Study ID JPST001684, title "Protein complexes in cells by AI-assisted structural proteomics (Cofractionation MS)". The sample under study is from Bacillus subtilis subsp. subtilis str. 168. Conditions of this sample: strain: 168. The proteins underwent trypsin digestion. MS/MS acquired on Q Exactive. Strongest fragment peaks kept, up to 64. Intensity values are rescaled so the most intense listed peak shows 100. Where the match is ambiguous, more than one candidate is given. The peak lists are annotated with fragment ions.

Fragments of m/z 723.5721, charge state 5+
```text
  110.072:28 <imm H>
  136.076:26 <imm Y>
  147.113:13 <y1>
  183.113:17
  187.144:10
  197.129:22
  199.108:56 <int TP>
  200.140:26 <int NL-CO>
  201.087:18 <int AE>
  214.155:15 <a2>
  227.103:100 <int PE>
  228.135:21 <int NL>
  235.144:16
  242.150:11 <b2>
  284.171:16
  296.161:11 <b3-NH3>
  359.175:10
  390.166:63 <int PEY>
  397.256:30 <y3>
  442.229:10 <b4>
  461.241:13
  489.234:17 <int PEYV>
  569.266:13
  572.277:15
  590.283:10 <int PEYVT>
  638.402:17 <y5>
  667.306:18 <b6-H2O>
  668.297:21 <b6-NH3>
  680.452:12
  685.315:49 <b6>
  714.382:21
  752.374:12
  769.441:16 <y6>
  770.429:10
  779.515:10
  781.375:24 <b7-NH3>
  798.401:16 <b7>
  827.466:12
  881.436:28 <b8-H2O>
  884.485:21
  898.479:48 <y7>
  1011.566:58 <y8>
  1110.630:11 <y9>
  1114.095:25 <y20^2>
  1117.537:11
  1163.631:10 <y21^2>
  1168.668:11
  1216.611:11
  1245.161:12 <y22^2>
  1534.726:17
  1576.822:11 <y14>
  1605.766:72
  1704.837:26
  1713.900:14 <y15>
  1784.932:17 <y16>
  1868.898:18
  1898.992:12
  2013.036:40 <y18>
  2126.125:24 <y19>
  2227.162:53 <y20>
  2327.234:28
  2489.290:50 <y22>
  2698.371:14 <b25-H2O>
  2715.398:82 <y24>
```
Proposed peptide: QLAEENLTPEYVTIDIAHGHSNAVIEMIQHLK (secure, 99%)
Modifications: none | Elemental formula: C159H253N43O51S | Theoretical neutral mass: 3612.8246 Da | Precursor error: -0.1 ppm | Source protein: GMP reductase (guaC, O05269) | Residues: 104-135 | Species: Bacillus subtilis | Neutral mass: 3612.824 Da